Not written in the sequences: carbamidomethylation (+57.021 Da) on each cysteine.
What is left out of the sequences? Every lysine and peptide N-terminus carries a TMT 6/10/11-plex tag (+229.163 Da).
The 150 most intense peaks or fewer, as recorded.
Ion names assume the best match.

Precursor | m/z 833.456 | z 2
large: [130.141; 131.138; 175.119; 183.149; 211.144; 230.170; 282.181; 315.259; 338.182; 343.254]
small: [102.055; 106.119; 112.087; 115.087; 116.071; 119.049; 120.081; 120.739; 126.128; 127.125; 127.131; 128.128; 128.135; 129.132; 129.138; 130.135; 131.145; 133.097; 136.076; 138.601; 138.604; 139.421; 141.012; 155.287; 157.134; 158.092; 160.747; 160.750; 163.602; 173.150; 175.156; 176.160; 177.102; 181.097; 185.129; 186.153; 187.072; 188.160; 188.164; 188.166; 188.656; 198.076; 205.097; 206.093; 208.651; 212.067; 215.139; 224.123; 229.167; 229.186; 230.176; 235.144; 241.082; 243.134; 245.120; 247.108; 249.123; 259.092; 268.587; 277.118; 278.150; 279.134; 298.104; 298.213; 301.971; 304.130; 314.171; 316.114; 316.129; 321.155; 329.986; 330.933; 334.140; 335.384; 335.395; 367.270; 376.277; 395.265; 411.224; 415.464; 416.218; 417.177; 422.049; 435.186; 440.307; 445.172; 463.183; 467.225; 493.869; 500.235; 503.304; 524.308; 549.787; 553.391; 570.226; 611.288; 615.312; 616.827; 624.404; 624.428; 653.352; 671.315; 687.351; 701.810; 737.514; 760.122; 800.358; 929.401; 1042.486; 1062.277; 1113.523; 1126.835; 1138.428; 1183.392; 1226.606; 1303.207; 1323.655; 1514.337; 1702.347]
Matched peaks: {"102.06": "imm E", "112.09": "imm R-NH3", "120.08": "imm F", "126.13": "reporter ion", "127.13": "reporter ion", "127.13": "reporter ion", "128.13": "reporter ion", "128.14": "reporter ion", "129.13": "reporter ion", "129.14": "reporter ion", "130.14": "reporter ion", "130.14": "reporter ion", "131.14": "reporter ion", "131.15": "reporter ion", "136.08": "imm Y", "158.09": "y(1)-NH3+", "175.12": "y(1)+", "230.17": "whole tag", "282.18": "internal-PLA", "298.10": "internal-EEG-H2O", "298.21": "internal-LAL", "314.17": "internal-ALE", "315.26": "a(1)+", "316.11": "internal-EEG", "316.13": "internal-EGF-H2O", "321.16": "y(2)-NH3+", "334.14": "internal-EGF", "338.18": "y(2)+", "343.25": "b(1)+", "395.27": "internal-PLAL", "440.31": "b(2)+", "463.18": "internal-EEGF", "467.23": "y(3)+", "524.31": "internal-PLALE", "553.39": "b(3)+", "624.43": "b(4)+", "653.35": "internal-PLALEE", "671.32": "y(5)+", "737.51": "b(5)+", "800.36": "y(6)+", "929.40": "y(7)+", "1042.49": "y(8)+", "1113.52": "y(9)+", "1226.61": "y(10)+", "1323.66": "y(11)+"}
Best match: IPLALEEGFEYR
Confidence in the match: 99%
Modified residues: only the fixed ones
Calculated monoisotopic mass: 1664.8977 Da
Explained intensity: 69%
Backbone bonds with an ion: 10 of 11
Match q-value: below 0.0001
Neutral mass: 1664.897 Da

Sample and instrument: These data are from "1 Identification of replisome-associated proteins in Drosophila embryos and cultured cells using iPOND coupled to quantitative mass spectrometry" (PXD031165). Organism: Drosophila melanogaster. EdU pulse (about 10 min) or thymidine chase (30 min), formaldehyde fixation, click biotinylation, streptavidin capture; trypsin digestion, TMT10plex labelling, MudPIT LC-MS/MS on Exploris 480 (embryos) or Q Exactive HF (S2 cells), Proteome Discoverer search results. The sample: material: whole embryos; time: 3-5 h after egg laying (post-MZT); extract: iPOND streptavidin pull-down of EdU-labelled nascent chromatin; multiplexed conditions: EdU pulse and thymidine chase replicates. The digestion used trypsin. Method used for fragmentation: HCD.